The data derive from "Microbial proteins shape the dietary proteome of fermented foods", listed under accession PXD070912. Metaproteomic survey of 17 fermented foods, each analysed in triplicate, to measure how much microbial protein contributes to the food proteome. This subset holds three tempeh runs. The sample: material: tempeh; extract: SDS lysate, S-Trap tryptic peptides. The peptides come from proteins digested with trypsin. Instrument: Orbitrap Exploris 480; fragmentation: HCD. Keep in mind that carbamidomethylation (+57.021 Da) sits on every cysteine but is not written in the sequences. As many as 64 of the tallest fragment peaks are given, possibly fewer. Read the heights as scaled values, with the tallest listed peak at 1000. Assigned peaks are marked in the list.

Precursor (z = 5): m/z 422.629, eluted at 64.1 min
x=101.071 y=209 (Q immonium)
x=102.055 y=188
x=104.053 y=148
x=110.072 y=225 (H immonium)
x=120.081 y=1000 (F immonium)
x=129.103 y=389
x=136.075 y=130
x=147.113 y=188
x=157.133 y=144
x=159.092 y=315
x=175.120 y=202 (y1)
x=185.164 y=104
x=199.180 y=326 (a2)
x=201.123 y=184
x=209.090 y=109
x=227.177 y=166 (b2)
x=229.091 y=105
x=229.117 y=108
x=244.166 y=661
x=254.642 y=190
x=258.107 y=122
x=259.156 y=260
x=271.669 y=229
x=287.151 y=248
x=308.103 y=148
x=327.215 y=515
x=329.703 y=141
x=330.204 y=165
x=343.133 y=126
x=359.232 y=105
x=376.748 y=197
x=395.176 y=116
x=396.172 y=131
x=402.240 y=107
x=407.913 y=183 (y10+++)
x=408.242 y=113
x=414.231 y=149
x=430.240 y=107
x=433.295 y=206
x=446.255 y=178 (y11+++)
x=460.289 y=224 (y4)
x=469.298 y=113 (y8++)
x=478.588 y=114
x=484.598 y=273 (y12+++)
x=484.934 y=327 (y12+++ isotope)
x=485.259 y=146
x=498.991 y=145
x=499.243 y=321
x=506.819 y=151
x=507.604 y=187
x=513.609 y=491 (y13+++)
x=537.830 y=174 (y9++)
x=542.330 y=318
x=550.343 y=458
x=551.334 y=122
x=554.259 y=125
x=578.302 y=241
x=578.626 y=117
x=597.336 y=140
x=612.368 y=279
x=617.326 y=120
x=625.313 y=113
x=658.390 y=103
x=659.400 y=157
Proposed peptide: LLDQTSDDFHKVLHTAIR [high, 99%]
Calculated mass: 2108.1015 Da
Intensity explained: 30%
Residues whose order the peaks leave open: D3-T5, K11-H14, T15-I17